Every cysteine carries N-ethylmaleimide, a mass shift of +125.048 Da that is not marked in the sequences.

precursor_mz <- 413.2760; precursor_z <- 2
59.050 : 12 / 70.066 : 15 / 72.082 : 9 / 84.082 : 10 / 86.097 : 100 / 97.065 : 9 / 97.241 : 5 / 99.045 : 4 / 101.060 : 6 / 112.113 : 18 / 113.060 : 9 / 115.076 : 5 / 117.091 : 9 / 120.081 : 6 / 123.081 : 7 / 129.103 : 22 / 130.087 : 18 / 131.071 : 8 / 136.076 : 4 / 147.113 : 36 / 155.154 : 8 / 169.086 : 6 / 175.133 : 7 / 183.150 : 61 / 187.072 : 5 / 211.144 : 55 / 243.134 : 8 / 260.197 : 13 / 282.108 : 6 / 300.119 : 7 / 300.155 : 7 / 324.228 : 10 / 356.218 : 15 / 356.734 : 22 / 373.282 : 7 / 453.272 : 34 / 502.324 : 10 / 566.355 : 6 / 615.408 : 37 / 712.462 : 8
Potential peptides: no confident match

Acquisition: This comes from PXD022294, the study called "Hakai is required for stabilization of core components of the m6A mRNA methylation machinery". Species sampled: Drosophila melanogaster. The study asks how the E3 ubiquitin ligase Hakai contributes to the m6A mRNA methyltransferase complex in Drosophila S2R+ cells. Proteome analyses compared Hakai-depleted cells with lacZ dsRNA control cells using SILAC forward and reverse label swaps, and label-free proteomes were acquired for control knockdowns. Protease used: trypsin. Mass spectrometer Q Exactive Plus, fragmentation HCD.